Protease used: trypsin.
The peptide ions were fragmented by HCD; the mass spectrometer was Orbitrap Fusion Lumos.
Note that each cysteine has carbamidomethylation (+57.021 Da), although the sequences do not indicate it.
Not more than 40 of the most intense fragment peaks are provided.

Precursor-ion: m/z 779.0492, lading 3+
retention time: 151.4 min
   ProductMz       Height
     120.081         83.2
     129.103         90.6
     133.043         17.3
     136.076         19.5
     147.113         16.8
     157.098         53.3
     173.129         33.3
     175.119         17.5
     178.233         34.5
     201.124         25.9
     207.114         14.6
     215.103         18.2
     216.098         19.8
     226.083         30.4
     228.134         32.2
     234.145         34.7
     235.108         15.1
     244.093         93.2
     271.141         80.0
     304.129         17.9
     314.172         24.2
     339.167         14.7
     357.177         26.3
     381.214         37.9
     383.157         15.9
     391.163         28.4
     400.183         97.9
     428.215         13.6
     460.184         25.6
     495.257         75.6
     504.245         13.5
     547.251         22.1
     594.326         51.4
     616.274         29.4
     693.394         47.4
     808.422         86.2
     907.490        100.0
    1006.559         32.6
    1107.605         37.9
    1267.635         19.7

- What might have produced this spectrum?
  [Carbamyl]-INEFSISSFCTVVDVVNFSK
Posterior probability: 85%
Competing matches: other (15%)

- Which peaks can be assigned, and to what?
  147.11 y1; 234.15 y2; 381.21 y3; 495.26 y4; 594.33 y5; 693.39 y6; 808.42 y7; 907.49 y8; 1006.56 y9; 1107.61 y10; 1267.64 y11; 157.10 b1; 271.14 b2; 400.18 b3; 547.25 b4; 383.16 b3-NH3; 616.27 b5-H2O; 129.10 a1; 173.13 internal SI-CO; 201.12 internal SI; 207.11 internal FS-CO; 215.10 internal VD; 216.10 internal NE-CO; 226.08 internal NE-H2O; 235.11 internal FS; 244.09 internal NE; 314.17 internal VVD; 391.16 internal NEF; 428.22 internal DVVN; 120.08 immonium F; 133.04 immonium C(cam)